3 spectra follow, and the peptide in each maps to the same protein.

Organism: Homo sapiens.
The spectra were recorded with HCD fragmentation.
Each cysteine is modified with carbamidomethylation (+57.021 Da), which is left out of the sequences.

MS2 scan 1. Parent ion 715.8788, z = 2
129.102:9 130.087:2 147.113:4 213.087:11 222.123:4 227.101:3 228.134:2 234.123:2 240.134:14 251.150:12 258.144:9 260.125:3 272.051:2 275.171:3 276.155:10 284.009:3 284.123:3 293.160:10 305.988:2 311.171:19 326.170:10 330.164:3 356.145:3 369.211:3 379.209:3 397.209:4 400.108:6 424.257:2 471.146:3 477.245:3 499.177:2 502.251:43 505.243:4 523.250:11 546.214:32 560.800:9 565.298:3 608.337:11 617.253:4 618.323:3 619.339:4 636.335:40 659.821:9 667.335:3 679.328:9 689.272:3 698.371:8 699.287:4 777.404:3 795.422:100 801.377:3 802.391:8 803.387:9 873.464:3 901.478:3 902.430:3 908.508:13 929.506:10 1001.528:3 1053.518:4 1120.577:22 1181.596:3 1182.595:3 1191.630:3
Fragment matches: y1 at 147.11 | y2 at 276.16 | y4 at 502.25 | y6 at 698.37 | y7 at 795.42 | y8 at 908.51 | y10 at 1120.58 | y10 2+ at 560.80 | y11 at 1191.63 | b2 at 240.13 | b3 at 311.17 | b5 at 523.25 | b6 at 636.34 | b9 at 929.51 | y1-H2O at 129.10 | y1-NH3 at 130.09 | y2-H2O at 258.14 | b2-H2O at 222.12 | b3-H2O at 293.16 | b5-H2O at 505.24 | b6-H2O at 618.32 | a6 at 608.34 | PD internal at 213.09 | PE internal at 227.10 | APD internal at 284.12 | PDL internal at 326.17 | PEE internal at 356.15 | APDL internal at 397.21
Assignment: [Gln->pyro-Glu]-QKAPDLPPVPEEK (0.99)

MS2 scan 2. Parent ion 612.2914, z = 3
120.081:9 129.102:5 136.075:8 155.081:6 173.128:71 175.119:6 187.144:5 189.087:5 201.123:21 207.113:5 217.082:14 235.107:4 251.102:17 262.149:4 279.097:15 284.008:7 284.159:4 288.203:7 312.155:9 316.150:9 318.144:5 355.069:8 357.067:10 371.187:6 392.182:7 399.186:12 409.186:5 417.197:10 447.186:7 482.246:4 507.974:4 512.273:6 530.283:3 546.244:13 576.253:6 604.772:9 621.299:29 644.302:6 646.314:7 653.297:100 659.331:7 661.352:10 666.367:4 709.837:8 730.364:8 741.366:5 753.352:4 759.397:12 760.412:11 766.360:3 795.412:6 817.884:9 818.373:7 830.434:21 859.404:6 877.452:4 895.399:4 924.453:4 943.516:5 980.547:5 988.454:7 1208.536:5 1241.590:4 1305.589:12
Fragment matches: y1 at 175.12 | y2 at 262.15 | y3 at 409.19 | y4 at 546.24 | y5 at 659.33 | y6 at 730.36 | y7 at 859.40 | y8 at 988.45 | y10 at 1208.54 | y10 2+ at 604.77 | y11 at 1305.59 | y11 2+ at 653.30 | y12 2+ at 709.84 | y14 2+ at 817.88 | b2 at 201.12 | b3 at 316.15 | b4 at 417.20 | b5 at 530.28 | y4-CH4SO at 482.25 | y6-CH4SO at 666.37 | y7-CH4SO at 795.41 | y8-CH4SO at 924.45 | y11-CH4SO at 1241.59 | y11-CH4SO 2+ at 621.30 | b4-H2O at 399.19 | b5-H2O at 512.27 | a2 at 173.13 | PG internal at 155.08 | DT-CO internal at 189.09 | DT internal at 217.08 | PGY internal at 318.14 | PGYE internal at 447.19 | Imm-Y at 136.08
Assignment: SLDTLPGYEEALHM[Oxidation]SR (0.99)

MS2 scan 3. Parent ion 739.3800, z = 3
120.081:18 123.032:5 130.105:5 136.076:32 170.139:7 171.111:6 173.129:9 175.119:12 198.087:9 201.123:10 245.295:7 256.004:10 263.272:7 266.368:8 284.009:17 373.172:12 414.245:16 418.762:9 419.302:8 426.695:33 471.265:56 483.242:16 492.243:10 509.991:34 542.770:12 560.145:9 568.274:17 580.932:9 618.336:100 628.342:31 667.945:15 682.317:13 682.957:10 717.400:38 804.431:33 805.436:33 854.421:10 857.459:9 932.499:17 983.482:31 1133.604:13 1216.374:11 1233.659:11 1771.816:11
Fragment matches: y1 at 175.12 | y4 at 414.25 | y5 at 471.27 | y6 at 618.34 | y7 at 717.40 | y8 at 804.43 | y9 at 932.50 | y12 at 1233.66 | b6 at 682.32 | b9 at 983.48 | b9 2+ at 492.24 | b10 2+ at 542.77 | b8-H2O 2+ at 426.70 | b9-H2O 2+ at 483.24 | SL-CO internal at 173.13 | SL internal at 201.12 | Imm-F at 120.08 | y8 isotope at 805.44
Assignment: HDSTLQSTITSLQSVFGPAAR (0.99)

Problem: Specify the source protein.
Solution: Transmembrane protein 52B (TMEM52B, Q4KMG9).

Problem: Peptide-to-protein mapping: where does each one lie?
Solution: HDSTLQSTITSLQSVFGPAAR (93-113), SLDTLPGYEEALHMSR (131-146), QKAPDLPPVPEEK (154-166).

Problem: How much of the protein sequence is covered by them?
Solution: 50 of 183 residues; coverage 27%.